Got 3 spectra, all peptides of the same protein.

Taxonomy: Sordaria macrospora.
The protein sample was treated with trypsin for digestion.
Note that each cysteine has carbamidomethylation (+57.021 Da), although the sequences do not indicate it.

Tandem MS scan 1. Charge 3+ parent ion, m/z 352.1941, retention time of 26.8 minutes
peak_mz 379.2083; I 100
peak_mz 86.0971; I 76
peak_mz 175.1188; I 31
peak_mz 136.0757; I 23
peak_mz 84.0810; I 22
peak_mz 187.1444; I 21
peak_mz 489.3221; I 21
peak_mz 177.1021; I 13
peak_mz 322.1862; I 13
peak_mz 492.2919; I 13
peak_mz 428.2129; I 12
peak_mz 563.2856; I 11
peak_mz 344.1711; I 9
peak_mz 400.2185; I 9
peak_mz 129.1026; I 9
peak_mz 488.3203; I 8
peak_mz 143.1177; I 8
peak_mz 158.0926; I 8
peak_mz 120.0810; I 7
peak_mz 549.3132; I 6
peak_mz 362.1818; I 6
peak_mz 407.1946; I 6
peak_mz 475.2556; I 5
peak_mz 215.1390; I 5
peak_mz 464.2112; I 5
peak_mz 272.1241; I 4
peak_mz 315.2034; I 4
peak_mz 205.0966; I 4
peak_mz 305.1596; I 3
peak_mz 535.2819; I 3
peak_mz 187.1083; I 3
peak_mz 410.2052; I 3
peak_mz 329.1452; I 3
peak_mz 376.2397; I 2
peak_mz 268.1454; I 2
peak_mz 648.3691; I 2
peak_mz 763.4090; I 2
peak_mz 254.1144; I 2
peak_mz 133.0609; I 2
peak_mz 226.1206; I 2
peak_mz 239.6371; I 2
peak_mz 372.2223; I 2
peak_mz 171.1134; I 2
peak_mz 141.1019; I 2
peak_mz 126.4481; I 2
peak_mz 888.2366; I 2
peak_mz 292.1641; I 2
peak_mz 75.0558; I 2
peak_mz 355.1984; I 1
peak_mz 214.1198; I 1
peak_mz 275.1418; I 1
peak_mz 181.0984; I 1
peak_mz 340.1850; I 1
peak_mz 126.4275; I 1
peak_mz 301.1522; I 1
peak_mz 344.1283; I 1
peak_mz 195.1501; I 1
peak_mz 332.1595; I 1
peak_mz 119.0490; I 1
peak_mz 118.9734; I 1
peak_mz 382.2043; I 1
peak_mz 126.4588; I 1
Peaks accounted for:
- y1, 175.1188
- y2, 322.1862
- y3, 379.2083
- y4, 492.2919
- y5, 549.3132
- y7, 763.4090
- y7(2+), 382.2043
- b2, 292.1641
- b3, 407.1946
- b5, 563.2856
- y1-NH3, 158.0926
- y2-NH3, 305.1596
- y3-NH3, 362.1818
- b2-NH3, 275.1418
- int. GL-CO, 143.1177
- int. GL, 171.1134
- int. GF-CO, 177.1021
- int. GF, 205.0966
- int. DVG, 272.1241
- int. KDVG, 400.2185
- imm. K-NH3, 84.0810
- imm. L/I, 86.0971
- imm. F, 120.0810
- imm. Y, 136.0757
Top candidate: YKDVGLGFR
Probability: 0.98

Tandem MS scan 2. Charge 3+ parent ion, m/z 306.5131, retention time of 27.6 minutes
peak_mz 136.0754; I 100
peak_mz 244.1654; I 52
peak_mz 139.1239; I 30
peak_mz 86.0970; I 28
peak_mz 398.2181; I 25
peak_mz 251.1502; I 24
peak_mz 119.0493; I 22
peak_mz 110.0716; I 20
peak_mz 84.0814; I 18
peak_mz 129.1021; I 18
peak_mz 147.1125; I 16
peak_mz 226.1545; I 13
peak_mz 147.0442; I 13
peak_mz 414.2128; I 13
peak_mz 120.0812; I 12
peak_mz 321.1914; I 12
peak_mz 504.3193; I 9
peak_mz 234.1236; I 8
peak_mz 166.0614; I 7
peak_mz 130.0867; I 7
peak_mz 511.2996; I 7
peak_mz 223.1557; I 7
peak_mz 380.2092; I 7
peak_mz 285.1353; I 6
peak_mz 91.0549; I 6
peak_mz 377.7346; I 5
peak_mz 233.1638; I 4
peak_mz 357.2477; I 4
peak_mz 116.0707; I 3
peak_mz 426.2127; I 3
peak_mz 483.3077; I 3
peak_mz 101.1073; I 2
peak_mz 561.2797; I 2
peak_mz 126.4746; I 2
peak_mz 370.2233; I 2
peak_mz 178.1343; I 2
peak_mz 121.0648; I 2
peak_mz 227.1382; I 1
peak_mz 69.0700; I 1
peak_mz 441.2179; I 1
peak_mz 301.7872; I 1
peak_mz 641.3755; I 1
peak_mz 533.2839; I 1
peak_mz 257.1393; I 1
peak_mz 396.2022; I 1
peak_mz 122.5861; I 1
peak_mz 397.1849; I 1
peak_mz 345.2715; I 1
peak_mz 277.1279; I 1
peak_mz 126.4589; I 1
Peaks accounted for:
- y1, 147.1125
- y2, 244.1654
- y2(2+), 122.5861
- y3, 357.2477
- y4, 504.3193
- y5, 641.3755
- y5(2+), 321.1914
- y6(2+), 377.7346
- b3, 414.2128
- b4, 561.2797
- y1-H2O, 129.1021
- y1-NH3, 130.0867
- y2-H2O, 226.1545
- y2-NH3, 227.1382
- b3-H2O, 396.2022
- a4, 533.2839
- int. LH-CO, 223.1557
- int. LH, 251.1502
- int. HF-CO, 257.1393
- int. HF, 285.1353
- int. LHF, 398.2181
- int. LHFI, 511.2996
- imm. K-NH3, 84.0814
- imm. L/I, 86.0970
- imm. K, 101.1073
- imm. H, 110.0716
- imm. F, 120.0812
- imm. Y, 136.0754
Top candidate: YLHFIPK
Probability: 0.99

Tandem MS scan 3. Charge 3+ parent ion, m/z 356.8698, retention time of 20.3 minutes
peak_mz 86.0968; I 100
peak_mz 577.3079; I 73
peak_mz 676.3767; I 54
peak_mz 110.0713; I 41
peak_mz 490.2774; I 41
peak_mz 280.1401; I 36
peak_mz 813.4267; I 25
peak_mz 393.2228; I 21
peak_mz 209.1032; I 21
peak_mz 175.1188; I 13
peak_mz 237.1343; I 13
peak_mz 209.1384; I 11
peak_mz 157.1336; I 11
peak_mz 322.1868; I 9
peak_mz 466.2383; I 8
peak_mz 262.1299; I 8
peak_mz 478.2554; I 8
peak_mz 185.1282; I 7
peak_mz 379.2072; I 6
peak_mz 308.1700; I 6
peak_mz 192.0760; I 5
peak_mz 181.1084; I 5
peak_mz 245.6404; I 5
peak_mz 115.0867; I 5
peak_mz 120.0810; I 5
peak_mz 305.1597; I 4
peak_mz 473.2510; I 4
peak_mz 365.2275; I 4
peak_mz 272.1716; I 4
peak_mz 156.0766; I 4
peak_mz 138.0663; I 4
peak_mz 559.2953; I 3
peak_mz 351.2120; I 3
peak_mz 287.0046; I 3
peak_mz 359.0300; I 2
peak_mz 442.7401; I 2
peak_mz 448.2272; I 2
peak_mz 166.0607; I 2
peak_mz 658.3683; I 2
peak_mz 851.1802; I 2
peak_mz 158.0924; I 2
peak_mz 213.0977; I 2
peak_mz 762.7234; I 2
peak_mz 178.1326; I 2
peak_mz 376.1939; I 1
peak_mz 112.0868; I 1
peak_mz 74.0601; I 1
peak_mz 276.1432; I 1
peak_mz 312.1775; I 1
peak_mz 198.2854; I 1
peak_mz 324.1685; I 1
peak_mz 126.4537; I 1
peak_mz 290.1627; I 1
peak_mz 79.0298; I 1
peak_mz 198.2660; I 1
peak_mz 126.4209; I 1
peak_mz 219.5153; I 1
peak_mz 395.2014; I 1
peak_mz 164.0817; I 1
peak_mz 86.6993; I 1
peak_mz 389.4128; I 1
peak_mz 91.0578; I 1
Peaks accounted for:
- y1, 175.1188
- y2, 322.1868
- y4, 490.2774
- y4(2+), 245.6404
- y5, 577.3079
- y7, 813.4267
- y8(2+), 442.7401
- y9(2+), 478.2554
- b2, 185.1282
- b4, 393.2228
- b6(2+), 290.1627
- b7, 676.3767
- y1-NH3, 158.0924
- y2-NH3, 305.1597
- y3-NH3, 376.1939
- y4-NH3, 473.2510
- y5-H2O, 559.2953
- b7-H2O, 658.3683
- a2, 157.1336
- a4, 365.2275
- int. AH-CO, 181.1084
- int. AH, 209.1032
- int. HV-CO, 209.1384
- int. HV, 237.1343
- int. AAH, 280.1401
- int. AHV, 308.1700
- int. HVS, 324.1685
- int. AAHV, 379.2072
- int. AHVS, 395.2014
- imm. L/I, 86.0968
- imm. H, 110.0713
- imm. R-NH3, 112.0868
- imm. F, 120.0810
Top candidate: LAAHVSPAFR
Probability: 0.99

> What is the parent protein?
Small ribosomal subunit protein uS17 N-terminal domain-containing protein (SMACR_02834, A0A8S8ZVD6).

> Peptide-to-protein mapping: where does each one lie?
YKDVGLGFR (40-48), YLHFIPK (95-101), LAAHVSPAFR (112-121).

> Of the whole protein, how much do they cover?
Residues covered: 26; residues in the protein: 161; coverage: 16%.